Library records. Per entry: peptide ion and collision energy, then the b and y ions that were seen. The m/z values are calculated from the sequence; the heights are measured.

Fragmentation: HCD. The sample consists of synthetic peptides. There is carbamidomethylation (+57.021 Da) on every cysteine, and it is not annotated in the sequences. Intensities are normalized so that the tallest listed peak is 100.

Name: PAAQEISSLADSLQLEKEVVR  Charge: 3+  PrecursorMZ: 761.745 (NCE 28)
* 169.097 → 52 b2
* 175.119 → 15 y1
* 240.134 → 37 b3
* 274.187 → 4 y2
* 368.193 → 30 b4
* 373.256 → 7 y3
* 436.764 → 4 y7^2
* 497.235 → 37 b5
* 500.793 → 7 y8^2
* 502.298 → 11 y4
* 557.335 → 4 y9^2
* 600.851 → 22 y10^2
* 610.320 → 26 b6
* 630.393 → 15 y5
* 658.364 → 7 y11^2
* 693.883 → 15 y12^2
* 697.352 → 7 b7
* 750.425 → 15 y13^2
* 759.436 → 22 y6
* 784.384 → 7 b8
* 793.941 → 26 y14^2
* 837.457 → 100 y15^2
* 872.520 → 22 y7
* 893.999 → 67 y16^2
* 897.468 → 7 b9
* 958.520 → 74 y17^2
* 1000.579 → 22 y8
* 1022.550 → 41 y18^2
* 1058.068 → 78 y19^2
* 1083.532 → 7 b11
* 1093.587 → 37 y20^2
* 1113.663 → 4 y9
* 1200.695 → 7 y10
* 1315.722 → 11 y11
* 1386.759 → 11 y12

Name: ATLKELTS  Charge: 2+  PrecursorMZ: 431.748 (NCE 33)
* 106.050 → 100 y1
* 173.092 → 57 b2
* 207.098 → 42 y2
* 286.176 → 4 b3
* 414.271 → 14 b4
* 449.224 → 4 y4
* 543.314 → 57 b5
* 577.319 → 48 y5
* 656.398 → 49 b6
* 690.403 → 43 y6
* 757.445 → 10 b7
* 791.451 → 6 y7

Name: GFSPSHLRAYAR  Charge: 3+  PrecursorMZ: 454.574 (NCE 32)
* 175.119 → 9 y1
* 205.097 → 20 b2
* 292.129 → 4 b3
* 375.224 → 5 y6^2
* 443.754 → 13 y7^2
* 480.257 → 4 y4
* 487.270 → 31 y8^2
* 535.796 → 98 y9^2
* 579.312 → 100 y10^2

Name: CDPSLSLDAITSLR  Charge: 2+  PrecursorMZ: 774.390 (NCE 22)
* 175.119 → 2 y1
* 276.065 → 24 b2
* 288.203 → 1 y2
* 373.118 → 2 b3
* 375.235 → 4 y3
* 460.150 → 4 b4
* 476.283 → 12 y4
* 573.234 → 15 b5
* 589.367 → 5 y5
* 636.862 → 100 y12^2
* 660.266 → 7 b6
* 660.404 → 6 y6
* 694.375 → 1 y13^2
* 773.350 → 6 b7
* 775.431 → 15 y7
* 888.377 → 1 b8
* 888.515 → 12 y8
* 959.414 → 2 b9
* 975.547 → 38 y9
* 1072.498 → 6 b10
* 1088.631 → 7 y10
* 1173.546 → 2 b11
* 1175.663 → 4 y11
* 1272.716 → 30 y12

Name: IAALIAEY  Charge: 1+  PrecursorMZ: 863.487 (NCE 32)
* 182.081 → 2 y1
* 185.128 → 27 b2
* 256.166 → 100 b3
* 311.124 → 4 y2
* 369.250 → 83 b4
* 382.161 → 3 y3
* 482.334 → 11 b5
* 495.245 → 2 y4
* 553.371 → 4 b6